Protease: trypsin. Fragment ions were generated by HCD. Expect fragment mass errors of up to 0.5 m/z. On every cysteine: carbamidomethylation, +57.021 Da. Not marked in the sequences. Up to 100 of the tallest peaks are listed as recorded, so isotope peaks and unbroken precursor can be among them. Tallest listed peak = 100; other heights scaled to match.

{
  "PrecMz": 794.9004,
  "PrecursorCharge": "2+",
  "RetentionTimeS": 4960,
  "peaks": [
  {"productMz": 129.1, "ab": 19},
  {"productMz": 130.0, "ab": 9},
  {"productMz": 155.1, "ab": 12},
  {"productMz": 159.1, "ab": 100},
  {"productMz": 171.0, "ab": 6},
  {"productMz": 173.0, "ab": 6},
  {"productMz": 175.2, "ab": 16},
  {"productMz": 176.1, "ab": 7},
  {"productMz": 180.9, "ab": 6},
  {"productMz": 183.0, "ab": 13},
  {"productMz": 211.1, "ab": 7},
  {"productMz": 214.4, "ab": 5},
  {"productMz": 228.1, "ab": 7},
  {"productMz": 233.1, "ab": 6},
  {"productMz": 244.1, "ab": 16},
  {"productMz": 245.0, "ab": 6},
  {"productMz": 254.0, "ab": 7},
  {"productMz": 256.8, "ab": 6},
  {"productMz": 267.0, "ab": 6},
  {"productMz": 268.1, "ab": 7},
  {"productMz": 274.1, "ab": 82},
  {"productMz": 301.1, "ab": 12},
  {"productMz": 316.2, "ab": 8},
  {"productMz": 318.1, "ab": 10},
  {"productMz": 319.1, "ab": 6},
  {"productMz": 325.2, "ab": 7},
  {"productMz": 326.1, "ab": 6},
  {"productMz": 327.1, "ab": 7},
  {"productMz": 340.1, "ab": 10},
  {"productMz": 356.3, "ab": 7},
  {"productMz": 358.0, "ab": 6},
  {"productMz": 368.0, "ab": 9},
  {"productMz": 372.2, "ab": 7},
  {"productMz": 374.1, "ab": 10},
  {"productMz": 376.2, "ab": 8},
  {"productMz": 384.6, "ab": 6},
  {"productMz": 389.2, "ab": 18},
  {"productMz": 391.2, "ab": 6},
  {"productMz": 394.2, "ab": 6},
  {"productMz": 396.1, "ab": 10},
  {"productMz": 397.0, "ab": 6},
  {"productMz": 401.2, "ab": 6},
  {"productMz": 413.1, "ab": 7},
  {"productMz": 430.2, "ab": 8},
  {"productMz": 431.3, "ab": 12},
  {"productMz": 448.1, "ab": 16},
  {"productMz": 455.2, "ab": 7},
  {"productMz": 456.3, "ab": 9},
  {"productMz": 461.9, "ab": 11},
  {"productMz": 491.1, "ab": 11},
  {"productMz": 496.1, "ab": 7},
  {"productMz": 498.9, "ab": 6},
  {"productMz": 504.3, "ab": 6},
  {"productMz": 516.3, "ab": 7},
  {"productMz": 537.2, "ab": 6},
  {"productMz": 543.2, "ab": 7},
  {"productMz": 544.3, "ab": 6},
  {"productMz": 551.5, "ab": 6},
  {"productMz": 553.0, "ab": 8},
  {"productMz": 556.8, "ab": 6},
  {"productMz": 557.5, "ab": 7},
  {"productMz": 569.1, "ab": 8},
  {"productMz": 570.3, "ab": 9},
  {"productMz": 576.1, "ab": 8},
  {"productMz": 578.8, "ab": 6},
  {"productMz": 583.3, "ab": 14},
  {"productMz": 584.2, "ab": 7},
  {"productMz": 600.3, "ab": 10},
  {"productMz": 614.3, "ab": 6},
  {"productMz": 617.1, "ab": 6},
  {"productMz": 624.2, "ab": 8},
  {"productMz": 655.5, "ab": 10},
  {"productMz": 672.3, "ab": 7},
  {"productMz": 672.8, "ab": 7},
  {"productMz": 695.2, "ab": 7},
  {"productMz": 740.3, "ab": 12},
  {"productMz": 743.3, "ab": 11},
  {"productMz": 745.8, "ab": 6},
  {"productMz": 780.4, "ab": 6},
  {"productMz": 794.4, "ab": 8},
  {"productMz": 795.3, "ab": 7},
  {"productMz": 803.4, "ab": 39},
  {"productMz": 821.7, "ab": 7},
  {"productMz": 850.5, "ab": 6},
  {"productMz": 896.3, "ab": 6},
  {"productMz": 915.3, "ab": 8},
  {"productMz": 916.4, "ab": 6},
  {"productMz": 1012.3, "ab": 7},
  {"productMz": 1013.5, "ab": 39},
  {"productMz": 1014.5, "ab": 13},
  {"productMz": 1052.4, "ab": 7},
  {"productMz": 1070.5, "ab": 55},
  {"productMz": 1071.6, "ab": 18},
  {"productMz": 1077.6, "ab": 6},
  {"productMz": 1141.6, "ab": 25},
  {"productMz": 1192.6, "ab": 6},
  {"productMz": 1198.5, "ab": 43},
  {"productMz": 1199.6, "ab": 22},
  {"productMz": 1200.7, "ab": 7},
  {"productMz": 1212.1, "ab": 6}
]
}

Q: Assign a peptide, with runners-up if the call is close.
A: FGWGAGPIWLDDVR
ID confidence: almost certain
Next best: -

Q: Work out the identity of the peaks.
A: 159.1 -> imm. W; 175.2 -> y1; 274.1 -> y2; 372.2 -> y3-NH3; 389.2 -> y3; 391.2 -> b3; 430.2 -> b4-H2O; 448.1 -> b4; 491.1 -> a5; 504.3 -> y4; 600.3 -> y5-NH3 or y11++; 803.4 -> y6; 1013.5 -> y8; 1014.5 -> y8 13C; 1070.5 -> y9; 1071.6 -> y9 13C; 1141.6 -> y10; 1198.5 -> y11; 1199.6 -> y11 13C

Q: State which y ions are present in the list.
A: y1, y2, y3, y4, y6, y8, y9, y10 and y11.

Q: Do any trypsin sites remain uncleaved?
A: No missed sites.

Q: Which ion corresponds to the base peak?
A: At m/z 159.1: imm. W, corresponding to the immonium ion of tryptophan.

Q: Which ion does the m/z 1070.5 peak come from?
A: m/z 1070.5 is due to y9, that is, the last 9 residues (GPIWLDDVR), charge 1+.